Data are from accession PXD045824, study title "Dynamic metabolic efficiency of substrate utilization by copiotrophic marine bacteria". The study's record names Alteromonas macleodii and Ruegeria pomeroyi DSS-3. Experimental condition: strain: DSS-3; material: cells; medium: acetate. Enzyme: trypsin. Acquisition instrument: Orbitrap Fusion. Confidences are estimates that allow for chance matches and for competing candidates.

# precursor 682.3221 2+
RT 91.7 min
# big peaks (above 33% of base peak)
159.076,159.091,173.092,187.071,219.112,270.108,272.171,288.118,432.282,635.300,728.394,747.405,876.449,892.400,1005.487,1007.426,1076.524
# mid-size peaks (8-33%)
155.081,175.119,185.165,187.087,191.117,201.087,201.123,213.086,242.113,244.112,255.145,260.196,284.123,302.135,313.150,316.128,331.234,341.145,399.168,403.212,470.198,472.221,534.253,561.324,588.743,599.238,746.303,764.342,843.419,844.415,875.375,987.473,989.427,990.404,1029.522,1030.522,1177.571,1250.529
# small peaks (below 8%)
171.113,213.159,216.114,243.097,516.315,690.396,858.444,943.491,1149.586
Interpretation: DATAEEWETALK
Posterior probability: 0.99
Calculated monoisotopic mass: 1362.6303 Da | Intensity explained: 50% | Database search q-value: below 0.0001 | Protein: Uncharacterized protein (SPO0727, Q5LVH4) | Position in protein: 96-107 | Protein's organism: Ruegeria pomeroyi | Measured neutral mass: 1362.630 Da | Order taken from the database: D1-A2, L11-K12
Peak annotations:
AT-H2O internal	155.081
a2+	159.076
immonium W	159.091
AT internal	173.092
b2+	187.071
AE internal	201.087
y2+	260.196
b3-H2O+	270.108
TAE-H2O internal	284.123
b3+	288.118
TAE internal	302.135
EW internal	316.128
y3+	331.234
b4-H2O+	341.145
y4+	432.282
y5+	561.324
y6+	747.405
y7+	876.449
y8-H2O+	987.473
y8+	1005.487
y9+	1076.524
y10+	1177.571
Another precursor seems to contribute: LGWDQETMMPR, 2+, precursor 682.31. Ions: b2+ 171.113, y1+ 175.119, y2+ 272.171, y3+ 403.212, b4+ 472.221, y4+ 534.253, y5+ 635.300, y6+ 764.342, y7+ 892.400, y8+ 1007.426, y10+ 1250.529